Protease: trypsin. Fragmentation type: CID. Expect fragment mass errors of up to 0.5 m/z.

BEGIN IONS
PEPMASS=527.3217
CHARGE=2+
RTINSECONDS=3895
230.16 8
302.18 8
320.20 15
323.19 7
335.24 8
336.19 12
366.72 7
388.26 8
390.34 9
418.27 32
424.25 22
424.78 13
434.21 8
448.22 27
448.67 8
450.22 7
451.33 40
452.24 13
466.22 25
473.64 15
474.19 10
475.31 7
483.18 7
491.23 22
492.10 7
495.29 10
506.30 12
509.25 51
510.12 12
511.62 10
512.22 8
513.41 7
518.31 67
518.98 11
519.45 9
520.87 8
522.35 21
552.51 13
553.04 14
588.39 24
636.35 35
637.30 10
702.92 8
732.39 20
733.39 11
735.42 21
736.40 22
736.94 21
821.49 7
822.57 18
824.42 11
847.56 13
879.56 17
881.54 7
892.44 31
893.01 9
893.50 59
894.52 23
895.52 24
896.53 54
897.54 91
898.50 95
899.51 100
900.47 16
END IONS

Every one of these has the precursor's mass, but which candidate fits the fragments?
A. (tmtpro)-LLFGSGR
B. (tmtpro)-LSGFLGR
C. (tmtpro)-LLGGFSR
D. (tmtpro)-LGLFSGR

It's D: (tmtpro)-LGLFSGR. A count of matched b and y ions gives 5 for A, 5 for B, 5 for C and 8 for D.

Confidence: good
Identified fragments:
* 302.18 = y3-17
* 390.34 = a1
* 418.27 = b1
* 448.22 = y4-18
* 466.22 = y4
* 475.31 = b2
* 518.31 = prec-18^2+
* 588.39 = b3
* 636.35 = y6
* 637.30 = y6 isotope
* 735.42 = b4
* 822.57 = b5
* 879.56 = b6